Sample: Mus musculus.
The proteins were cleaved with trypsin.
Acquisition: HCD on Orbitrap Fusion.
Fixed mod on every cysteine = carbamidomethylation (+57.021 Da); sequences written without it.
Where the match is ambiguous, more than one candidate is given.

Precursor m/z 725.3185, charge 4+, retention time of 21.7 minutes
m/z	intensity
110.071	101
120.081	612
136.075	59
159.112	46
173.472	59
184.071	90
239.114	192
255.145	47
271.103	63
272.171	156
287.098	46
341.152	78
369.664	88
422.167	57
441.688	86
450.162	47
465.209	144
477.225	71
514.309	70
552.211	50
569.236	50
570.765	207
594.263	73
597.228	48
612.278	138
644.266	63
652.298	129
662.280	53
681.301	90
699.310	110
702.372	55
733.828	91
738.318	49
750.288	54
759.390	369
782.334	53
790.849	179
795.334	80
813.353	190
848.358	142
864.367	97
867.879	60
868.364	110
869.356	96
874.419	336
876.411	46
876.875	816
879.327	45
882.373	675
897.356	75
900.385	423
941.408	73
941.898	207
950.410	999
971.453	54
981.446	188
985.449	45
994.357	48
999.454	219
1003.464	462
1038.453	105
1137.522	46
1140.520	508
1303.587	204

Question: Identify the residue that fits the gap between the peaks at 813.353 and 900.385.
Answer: Observed difference: 87.032. Matching residue: serine (S). Residue mass: 87.032.

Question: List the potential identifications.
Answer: HTPEFSGGSVFGDNYYHEDGGMK[GG]PR
How sure: very strong

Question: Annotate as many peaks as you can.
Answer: y15²⁺ (950.410) | y14²⁺ (876.875) | b9-H2O (882.373) | Imm-F (120.081) | y9 (1140.520) | y8 (1003.464) | b9 (900.385) | y6 (759.390) | y7 (874.419) | b10 (999.454) | y9²⁺ (570.765) | y15-NH3²⁺ (941.898) | y10 (1303.587) | b2 (239.114) | b8 (813.353) | b10-H2O (981.446) | y12²⁺ (790.849) | y2 (272.171) | b4 (465.209) | y13²⁺ (848.358) | b5 (612.278) | y10²⁺ (652.298) | b6 (699.310) | y14-NH3²⁺ (868.364) | Imm-H (110.071) | y11²⁺ (733.828) | b6-H2O (681.301) | b7-H2O²⁺ (369.664) | b9-H2O²⁺ (441.688) | b8-H2O (795.334) | b6-H2O²⁺ (341.152) | b5-H2O (594.263) | y15-H2O²⁺ (941.408) | y3 (514.309) | Imm-Y (136.075) | y5 (702.372) | a10 (971.453) | y12-NH3²⁺ (782.334) | b7-H2O (738.318) | y2-NH3 (255.145) | int GDNY (450.162) | int GDN (287.098) | y8-H2O (985.449)

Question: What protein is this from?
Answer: Coiled-coil domain-containing protein 50 (Ccdc50, Q810U5), residues 130 to 154.

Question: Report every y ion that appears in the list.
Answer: y2, y3, y5, y6, y7, y8, y9, y10, y11, y12, y13, y14 and y15.

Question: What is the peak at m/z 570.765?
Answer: That peak, m/z 570.765, is y9²⁺: the last 9 residues (HEDGGMKPR), charge 2+.